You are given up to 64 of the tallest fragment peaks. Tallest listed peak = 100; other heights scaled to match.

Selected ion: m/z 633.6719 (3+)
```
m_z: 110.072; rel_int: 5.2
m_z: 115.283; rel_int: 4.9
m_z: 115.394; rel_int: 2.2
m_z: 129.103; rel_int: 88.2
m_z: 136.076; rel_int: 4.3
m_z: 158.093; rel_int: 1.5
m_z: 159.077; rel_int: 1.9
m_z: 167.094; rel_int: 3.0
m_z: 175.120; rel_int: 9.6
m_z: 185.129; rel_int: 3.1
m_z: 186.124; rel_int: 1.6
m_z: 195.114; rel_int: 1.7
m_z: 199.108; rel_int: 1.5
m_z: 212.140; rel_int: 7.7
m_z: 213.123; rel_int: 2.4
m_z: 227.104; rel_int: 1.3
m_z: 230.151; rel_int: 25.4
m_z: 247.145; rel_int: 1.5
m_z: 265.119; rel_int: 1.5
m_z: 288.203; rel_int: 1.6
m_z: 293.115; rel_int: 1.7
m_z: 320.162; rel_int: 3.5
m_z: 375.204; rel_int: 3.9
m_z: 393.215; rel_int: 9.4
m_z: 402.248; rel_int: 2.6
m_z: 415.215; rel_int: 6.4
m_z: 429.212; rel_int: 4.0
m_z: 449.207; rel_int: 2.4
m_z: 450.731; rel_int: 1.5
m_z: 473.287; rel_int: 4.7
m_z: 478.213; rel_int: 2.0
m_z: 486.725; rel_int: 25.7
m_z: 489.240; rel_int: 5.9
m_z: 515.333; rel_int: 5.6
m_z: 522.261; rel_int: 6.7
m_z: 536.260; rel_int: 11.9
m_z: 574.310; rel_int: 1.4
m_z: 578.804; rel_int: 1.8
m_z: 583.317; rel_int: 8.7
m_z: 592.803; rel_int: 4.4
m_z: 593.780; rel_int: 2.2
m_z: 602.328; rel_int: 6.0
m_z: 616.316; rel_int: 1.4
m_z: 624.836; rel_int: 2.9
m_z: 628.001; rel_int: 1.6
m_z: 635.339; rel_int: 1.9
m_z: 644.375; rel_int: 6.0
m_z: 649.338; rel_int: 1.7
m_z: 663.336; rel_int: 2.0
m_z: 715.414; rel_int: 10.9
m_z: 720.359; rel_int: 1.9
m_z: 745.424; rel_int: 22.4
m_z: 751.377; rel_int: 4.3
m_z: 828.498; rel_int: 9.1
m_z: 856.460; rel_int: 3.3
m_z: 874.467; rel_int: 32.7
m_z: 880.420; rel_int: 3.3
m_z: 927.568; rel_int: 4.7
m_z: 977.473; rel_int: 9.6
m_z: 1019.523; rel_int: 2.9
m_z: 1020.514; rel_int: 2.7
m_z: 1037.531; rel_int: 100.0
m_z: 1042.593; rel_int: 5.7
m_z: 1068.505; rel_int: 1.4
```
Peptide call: GGRHPSAH[Carbamidomethyl]DVILEGAGLR
ID confidence: outside chance, 35%
Other contenders: GGRH[Carbamidomethyl]PSAHDVILEGAGLR (outside chance, 30%)
Interpreted peaks for the first candidate:
175.120 → y1
288.203 → y2
473.287 → y5
602.328 → y6
715.414 → y7
828.498 → y8
927.568 → y9
1042.593 → y10
663.336 → b7
429.212 → b8++
486.725 → b9++
536.260 → b10++
592.803 → b11++
649.338 → b12++
158.093 → y1-NH3
478.213 → b9-NH3++
635.339 → a7
628.001 → precursor-NH3+++
110.072 → immonium H

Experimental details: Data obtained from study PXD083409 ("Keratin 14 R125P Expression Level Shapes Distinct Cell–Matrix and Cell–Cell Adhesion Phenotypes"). Source organism: Homo sapiens. Experimental condition: material: integrin adhesion complexes from keratinocytes; time: 72 h culture; extract: DTBP-crosslinked integrin adhesion complex isolation, in-gel trypsin digestion. Protease used: trypsin. What were the spectra measured on? Q Exactive HF.